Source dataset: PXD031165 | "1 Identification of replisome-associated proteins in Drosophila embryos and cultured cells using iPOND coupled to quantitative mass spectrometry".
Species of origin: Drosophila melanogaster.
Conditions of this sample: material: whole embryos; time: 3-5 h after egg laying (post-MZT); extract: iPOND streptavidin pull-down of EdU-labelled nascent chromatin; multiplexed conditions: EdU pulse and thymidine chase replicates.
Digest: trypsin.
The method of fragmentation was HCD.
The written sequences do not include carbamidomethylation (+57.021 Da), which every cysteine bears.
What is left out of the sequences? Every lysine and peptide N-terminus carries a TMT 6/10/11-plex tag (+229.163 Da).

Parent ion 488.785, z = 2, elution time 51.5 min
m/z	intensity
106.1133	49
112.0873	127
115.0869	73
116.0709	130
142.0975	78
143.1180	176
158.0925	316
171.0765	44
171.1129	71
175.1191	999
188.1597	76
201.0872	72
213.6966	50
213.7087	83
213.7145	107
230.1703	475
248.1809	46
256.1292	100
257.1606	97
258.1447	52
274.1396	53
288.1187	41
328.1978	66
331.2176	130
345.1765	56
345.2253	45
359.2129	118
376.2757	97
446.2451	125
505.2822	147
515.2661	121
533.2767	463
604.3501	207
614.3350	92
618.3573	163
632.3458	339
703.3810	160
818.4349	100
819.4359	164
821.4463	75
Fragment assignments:
mz,ion
175.1191,y1 +R
345.2253,y3 +AV
618.3573,y6 +SSV
359.2129,b1 +E
446.2451,b2 +S
533.2767,b3 +S
632.3458,b4 +V
703.3810,b5 +A
158.0925,y1-NH3
257.1606,y2-NH3
328.1978,y3-NH3
515.2661,b3-H2O
614.3350,b4-H2O
331.2176,a1
505.2822,a3
604.3501,a4
143.1180,internal-VA-CO
171.1129,internal-VA
256.1292,internal-SSV-H2O
258.1447,internal-SVA
274.1396,internal-SSV
345.1765,internal-SSVA
112.0873,immonium R-NH3
230.1703,whole tag
Best hit: ESSVAVR
Estimated confidence: firm, 99%
Monoisotopic mass: 975.5552 Da
Explained intensity: 79%
Cleavages seen: 6 of 6
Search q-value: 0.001
Measured neutral mass: 975.555 Da